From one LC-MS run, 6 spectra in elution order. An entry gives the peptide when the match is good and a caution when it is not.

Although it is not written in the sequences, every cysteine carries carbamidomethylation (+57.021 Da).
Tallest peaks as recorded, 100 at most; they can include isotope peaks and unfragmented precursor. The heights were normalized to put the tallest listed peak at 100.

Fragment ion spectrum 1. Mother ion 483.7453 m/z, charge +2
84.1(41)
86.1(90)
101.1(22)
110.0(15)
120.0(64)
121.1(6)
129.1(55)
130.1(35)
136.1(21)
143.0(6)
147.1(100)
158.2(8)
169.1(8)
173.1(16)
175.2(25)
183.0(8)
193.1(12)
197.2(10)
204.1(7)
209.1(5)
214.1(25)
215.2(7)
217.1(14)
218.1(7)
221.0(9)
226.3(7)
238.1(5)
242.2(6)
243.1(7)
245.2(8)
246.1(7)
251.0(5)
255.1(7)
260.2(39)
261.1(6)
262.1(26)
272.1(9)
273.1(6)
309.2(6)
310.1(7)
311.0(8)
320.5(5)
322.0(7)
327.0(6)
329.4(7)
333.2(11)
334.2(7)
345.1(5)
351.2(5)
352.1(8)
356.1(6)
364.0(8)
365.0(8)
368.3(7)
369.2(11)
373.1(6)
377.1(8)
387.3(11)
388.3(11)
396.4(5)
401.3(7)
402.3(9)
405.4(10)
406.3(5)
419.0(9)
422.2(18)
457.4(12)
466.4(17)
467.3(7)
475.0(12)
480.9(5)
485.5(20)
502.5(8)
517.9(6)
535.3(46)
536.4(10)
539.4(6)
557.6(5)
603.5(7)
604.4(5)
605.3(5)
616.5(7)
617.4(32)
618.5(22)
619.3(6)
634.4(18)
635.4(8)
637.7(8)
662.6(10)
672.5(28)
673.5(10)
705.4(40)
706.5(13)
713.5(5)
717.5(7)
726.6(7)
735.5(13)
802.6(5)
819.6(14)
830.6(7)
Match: FNAVLCSR [good]
Theoretical neutral mass: 965.4753 Da
Labelled peaks: immonium L/I 86.1; y(4) 535.3; y(6) 705.4; y(5)-17 617.4; b(2) or y(2) 262.1; y(1) 175.2; y(3) 422.2; y(5) 634.4; y(7) 819.6; y(6)+i 706.5; p-18^2 475.0; b(3) 333.2; y(4)+i 536.4; y(2)-17 or b(2)-17 245.2; y(5)+i 635.4; y(1)-17 158.2

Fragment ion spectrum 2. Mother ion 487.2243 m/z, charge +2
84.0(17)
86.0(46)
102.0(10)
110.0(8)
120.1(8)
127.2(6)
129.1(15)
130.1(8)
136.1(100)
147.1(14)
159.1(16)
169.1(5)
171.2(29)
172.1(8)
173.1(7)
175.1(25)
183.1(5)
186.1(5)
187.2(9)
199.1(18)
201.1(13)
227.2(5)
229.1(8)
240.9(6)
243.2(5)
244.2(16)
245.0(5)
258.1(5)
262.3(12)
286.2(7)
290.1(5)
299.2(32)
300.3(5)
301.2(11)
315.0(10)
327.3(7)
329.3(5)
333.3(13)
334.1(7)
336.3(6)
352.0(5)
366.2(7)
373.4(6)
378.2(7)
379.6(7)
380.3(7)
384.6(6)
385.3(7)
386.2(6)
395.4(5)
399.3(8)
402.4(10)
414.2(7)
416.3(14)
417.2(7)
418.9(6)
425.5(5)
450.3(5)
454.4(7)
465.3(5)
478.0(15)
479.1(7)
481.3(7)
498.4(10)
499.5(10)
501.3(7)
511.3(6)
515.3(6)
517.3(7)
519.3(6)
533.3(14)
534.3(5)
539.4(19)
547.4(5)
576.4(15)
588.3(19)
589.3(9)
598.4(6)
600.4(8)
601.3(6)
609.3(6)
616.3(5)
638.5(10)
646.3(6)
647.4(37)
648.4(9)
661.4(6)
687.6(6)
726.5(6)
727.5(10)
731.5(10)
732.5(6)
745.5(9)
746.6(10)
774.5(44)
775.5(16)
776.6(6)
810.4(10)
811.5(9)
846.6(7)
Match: YYAGWADK [firm]
Theoretical neutral mass: 972.4341 Da
Labelled peaks: y(6) 647.4; a(2) 299.2; immonium W 159.1; y(5) 576.4; y(1) 147.1; y(3) 333.3; y(2) 262.3; y(7) 810.4; y(6)+i 648.4; b(3)-18 380.3; b(2) 327.3; y(4) 519.3

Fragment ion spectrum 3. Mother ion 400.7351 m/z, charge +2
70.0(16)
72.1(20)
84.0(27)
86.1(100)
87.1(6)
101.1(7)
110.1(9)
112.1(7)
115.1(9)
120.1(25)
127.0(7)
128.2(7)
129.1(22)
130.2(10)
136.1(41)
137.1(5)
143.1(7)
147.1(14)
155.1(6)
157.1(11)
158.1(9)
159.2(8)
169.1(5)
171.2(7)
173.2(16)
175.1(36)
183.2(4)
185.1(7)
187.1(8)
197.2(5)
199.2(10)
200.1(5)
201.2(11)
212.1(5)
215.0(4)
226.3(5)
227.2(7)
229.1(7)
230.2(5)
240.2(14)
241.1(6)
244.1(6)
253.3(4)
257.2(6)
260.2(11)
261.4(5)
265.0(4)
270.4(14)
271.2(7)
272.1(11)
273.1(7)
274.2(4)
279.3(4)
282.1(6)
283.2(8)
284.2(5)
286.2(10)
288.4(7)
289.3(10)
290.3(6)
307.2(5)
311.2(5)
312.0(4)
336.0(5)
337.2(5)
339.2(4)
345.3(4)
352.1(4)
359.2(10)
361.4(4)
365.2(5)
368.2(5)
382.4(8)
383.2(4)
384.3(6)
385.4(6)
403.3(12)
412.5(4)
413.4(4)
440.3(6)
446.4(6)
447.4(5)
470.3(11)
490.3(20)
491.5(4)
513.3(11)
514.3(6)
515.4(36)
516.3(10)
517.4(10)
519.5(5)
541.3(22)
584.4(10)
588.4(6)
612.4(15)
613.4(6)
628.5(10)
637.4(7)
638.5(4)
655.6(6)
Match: ERSPALK [tentative]
Labelled peaks: immonium L/I 86.1; y(5) 515.4; y(1)-18 129.1; b(5) 541.3; immonium P 70.0; y(1) 147.1; a(5) 513.3; y(2) 260.2; b(4) 470.3; y(5)+i 516.3; b(2) 286.2; a(3) 345.3

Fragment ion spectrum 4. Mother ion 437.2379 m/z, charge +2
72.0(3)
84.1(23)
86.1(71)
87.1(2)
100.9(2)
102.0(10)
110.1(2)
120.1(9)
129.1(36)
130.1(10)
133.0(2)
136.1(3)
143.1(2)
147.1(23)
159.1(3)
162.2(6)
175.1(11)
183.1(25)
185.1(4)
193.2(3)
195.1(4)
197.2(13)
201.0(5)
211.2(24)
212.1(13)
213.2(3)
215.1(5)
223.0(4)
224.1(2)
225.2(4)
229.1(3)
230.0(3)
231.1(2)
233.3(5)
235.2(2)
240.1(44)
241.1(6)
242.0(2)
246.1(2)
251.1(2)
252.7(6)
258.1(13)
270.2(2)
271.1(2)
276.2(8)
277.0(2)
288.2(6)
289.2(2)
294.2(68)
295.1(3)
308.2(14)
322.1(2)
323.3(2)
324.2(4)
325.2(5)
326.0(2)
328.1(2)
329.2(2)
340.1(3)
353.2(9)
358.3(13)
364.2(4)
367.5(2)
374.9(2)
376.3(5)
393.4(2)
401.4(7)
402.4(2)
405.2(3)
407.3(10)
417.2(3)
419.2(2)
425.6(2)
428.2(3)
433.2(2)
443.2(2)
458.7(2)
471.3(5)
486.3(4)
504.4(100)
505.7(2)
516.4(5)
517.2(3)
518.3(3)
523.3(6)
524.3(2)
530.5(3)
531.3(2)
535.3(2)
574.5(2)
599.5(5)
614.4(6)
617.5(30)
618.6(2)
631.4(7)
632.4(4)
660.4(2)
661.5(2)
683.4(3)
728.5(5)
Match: QLQEVEK [fair]
Labelled peaks: y(4) 504.4; immonium L/I 86.1; y(1)-18 129.1; y(1) 147.1; y(3)-17 358.3; y(2)-18 258.1; b(3)-17 353.2; y(2) 276.2; y(5)-18 614.4; b(2)-17 225.2; y(4)-18 486.3; immonium V 72.0

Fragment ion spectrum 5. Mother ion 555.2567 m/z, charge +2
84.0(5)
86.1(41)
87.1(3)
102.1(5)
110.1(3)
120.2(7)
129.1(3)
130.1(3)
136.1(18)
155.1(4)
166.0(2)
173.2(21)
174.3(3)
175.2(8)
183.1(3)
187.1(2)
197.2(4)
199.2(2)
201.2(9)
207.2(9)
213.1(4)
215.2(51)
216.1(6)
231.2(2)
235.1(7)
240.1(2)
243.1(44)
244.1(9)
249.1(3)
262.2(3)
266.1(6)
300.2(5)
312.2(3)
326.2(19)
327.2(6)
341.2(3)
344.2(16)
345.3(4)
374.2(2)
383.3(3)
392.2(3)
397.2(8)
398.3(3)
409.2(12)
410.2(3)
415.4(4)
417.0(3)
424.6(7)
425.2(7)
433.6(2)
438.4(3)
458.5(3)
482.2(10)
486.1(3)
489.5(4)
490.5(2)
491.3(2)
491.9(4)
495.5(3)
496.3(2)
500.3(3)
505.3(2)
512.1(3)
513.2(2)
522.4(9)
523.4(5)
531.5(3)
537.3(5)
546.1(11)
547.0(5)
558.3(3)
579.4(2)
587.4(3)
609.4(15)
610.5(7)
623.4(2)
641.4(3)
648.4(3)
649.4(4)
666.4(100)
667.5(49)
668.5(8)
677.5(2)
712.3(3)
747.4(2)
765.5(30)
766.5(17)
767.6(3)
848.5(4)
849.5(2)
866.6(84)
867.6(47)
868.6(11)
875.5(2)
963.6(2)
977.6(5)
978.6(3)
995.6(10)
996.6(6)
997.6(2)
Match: NESISSETSR [fair]
Labelled peaks: y(6) 666.4; y(8) 866.6; y(6)+i 667.5; y(8)+i 867.6; immonium L/I 86.1; y(9) 995.6; y(1) 175.2; y(9)+i 996.6; y(9)-18 977.6; y(6)-17 649.4; y(2) 262.2; y(6)-18 648.4; b(5) 531.5; y(5) 579.4; b(7) 747.4

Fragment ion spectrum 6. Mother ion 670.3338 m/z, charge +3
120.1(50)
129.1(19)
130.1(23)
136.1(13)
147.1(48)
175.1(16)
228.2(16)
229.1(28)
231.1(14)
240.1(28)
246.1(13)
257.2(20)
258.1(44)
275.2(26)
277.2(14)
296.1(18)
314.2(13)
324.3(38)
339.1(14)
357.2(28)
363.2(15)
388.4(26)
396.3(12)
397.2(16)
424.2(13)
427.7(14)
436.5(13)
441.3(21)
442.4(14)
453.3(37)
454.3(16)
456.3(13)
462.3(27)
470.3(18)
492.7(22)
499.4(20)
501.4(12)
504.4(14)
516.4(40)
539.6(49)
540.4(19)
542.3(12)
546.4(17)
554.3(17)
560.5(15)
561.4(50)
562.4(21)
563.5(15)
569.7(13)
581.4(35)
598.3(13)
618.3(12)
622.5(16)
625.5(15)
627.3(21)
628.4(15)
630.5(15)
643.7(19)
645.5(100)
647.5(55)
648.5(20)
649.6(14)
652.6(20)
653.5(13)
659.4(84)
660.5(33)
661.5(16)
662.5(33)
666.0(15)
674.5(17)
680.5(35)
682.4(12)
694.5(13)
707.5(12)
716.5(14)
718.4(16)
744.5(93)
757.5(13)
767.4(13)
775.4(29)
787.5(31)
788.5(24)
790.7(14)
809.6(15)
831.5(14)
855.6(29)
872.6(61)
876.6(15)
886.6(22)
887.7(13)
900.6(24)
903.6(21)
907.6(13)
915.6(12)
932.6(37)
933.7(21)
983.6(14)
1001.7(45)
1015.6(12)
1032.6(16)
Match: TESIDVM(+15.99)DAVGSNIVVSTR [firm]
Theoretical neutral mass: 2007.9783 Da
Labelled peaks: b(6) 645.5; b(13)-18^2 659.4; y(5) 561.4; b(10)^2 539.6; y(10)^2 516.4; y(9) 932.6; y(4) 462.3; y(5)+i 562.4; b(6)-18 627.3; y(9)+i 933.7; b(5) 546.4; y(6) 674.5; y(1) 175.1; y(3) 363.2; b(2) 231.1

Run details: Digestion of the proteins employed trypsin. MS used: Orbitrap Eclipse. Fragment tolerance: 0.5 m/z.